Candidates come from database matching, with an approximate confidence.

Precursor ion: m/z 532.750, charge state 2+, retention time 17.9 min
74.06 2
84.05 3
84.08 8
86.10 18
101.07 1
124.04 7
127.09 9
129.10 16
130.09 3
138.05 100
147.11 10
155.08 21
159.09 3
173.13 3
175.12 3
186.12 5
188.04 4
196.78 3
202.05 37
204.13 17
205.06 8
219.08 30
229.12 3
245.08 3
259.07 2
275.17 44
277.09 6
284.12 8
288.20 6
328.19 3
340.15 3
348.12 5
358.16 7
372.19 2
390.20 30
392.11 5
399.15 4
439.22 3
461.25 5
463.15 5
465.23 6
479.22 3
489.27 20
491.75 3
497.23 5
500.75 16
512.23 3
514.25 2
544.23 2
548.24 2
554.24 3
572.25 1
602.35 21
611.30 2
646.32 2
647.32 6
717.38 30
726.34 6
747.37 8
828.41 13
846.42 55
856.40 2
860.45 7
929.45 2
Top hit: AM(ox)EDLVDAGK
Reliability: 0.99
Formula: C43H73N11O18S
Theoretical neutral mass: 1063.4856 Da
Source protein: NADP-dependent oxidoreductase domain-containing protein (SMACR_05610, A0A8S8ZPD0)
Location: 157-166
Residues the ladder does not order: none
Annotated peaks:
ion	m/z
y1+	147.11
y2+	204.13
y3+	275.17
y4+	390.20
y5+	489.27
y6+	602.35
y7+	717.38
y8+	846.42
y9++	497.23
b2+	219.08
b3+	348.12
b4+	463.15
y1-H2O+	129.10
y1-NH3+	130.09
y2-H2O+	186.12
y4-H2O+	372.19
y8-H2O+	828.41
y9-CH4SO++	465.23
b2-CH4SO+	155.08
b3-CH4SO+	284.12
b4-CH4SO+	399.15
b5-CH4SO+	512.23
b6-CH4SO+	611.30
parent-CH4SO++	500.75
int. DL	229.12
int. ED	245.08
int. M(ox)E-H2O	259.07
int. M(ox)E	277.09
int. DLV	328.19
int. EDL-H2O	340.15
int. EDL	358.16
int. M(ox)ED	392.11
immonium E-H2O	84.05
immonium K-NH3	84.08
immonium L/I	86.10

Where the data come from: The specimen is from Sordaria macrospora. Protease for the digest: trypsin.